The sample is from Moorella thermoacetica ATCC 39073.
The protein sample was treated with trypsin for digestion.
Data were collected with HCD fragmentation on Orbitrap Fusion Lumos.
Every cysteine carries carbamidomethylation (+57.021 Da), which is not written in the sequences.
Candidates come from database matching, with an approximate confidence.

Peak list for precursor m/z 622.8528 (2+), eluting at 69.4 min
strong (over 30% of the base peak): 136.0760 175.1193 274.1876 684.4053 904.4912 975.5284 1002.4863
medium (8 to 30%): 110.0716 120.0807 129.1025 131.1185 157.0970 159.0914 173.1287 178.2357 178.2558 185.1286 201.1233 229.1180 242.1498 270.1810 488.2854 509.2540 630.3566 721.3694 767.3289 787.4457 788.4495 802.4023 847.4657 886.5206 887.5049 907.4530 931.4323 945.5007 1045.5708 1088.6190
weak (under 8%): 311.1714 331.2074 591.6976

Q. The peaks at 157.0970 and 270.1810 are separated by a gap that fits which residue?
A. Spacing 113.0840 -> leucine or isoleucine (L/I), residue mass 113.0841.

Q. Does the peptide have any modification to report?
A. Negative.

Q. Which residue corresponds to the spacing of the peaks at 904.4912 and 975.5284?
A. Gap: 71.0372 | Match: alanine (A) | Residue mass: 71.0371

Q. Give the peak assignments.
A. 175.1193 = y1 | 274.1876 = y2 | 488.2854 = y4 | 684.4053 = y6 | 847.4657 = y7 | 904.4912 = y8 | 975.5284 = y9 | 1088.6190 = y10 | 157.0970 = b2 | 270.1810 = b3 | 129.1025 = a2 | 185.1286 = int LA | 242.1498 = int LAG | 136.0760 = imm. Y

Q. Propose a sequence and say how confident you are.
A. GVLAGYPVVDVR - 99%